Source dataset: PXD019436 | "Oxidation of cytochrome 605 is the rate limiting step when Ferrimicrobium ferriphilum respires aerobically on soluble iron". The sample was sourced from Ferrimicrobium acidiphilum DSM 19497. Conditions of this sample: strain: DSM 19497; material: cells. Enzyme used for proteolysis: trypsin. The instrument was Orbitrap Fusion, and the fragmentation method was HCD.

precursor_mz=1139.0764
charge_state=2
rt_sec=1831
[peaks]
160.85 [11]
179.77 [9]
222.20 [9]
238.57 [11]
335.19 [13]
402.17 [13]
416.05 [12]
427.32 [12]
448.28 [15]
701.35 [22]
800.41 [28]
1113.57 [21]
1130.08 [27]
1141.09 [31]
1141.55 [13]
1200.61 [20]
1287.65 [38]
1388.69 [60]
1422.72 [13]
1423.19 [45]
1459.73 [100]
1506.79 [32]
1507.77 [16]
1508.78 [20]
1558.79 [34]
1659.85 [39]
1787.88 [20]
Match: STISTGATVATSSSSGYGTILTSK
Probability correct: 90%
Modified residues: none; Elemental formula: C95H161N25O39; Precursor mass error: -0.0 ppm; Share of listed intensity explained: 64%; Backbone bonds with an ion: 10 of 23; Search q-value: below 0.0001
Peak labels: 335.19 y(3); 448.28 y(4); 701.35 b(8)-H2O; 800.41 b(9)-H2O; 1113.57 y(11); 1130.08 parent-H2O^2; 1200.61 y(12); 1287.65 y(13); 1388.69 y(14); 1459.73 y(15); 1558.79 y(16); 1659.85 y(17); 1787.88 y(19)